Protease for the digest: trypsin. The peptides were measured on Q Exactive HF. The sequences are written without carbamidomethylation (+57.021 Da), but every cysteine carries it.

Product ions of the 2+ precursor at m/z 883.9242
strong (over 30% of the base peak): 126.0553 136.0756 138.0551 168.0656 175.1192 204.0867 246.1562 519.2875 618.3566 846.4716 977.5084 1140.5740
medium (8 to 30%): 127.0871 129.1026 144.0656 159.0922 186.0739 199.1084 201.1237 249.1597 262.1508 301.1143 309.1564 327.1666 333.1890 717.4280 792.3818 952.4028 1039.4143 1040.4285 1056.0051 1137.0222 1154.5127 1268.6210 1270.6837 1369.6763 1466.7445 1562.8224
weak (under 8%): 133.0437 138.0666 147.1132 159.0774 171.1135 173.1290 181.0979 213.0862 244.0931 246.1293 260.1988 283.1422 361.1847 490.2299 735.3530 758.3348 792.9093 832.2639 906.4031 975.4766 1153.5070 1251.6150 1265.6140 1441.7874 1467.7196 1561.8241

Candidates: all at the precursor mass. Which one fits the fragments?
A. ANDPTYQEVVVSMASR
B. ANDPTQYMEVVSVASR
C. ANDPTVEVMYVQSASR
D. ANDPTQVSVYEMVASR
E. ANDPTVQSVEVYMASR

B, peptide ANDPTQYMEVVSVASR. Matched b and y ion counts: 8 for A, 13 for B, 7 for C, 8 for D and 8 for E.

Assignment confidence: secure, 99%
Fragment annotation: immonium Y (136.0756), y_1 (175.1192), y_2 (262.1508), b_3 (301.1143), internal-PTQ-H2O (309.1564), internal-PTQ (327.1666), y_3 (333.1890), internal-PTQY (490.2299), y_5 (519.2875), y_6 (618.3566), y_7 (717.4280), y_8 (846.4716), y_9 (977.5084), y_10 (1140.5740), y_11-NH3 (1251.6150), y_11 (1268.6210), y_12 (1369.6763), y_13 (1466.7445)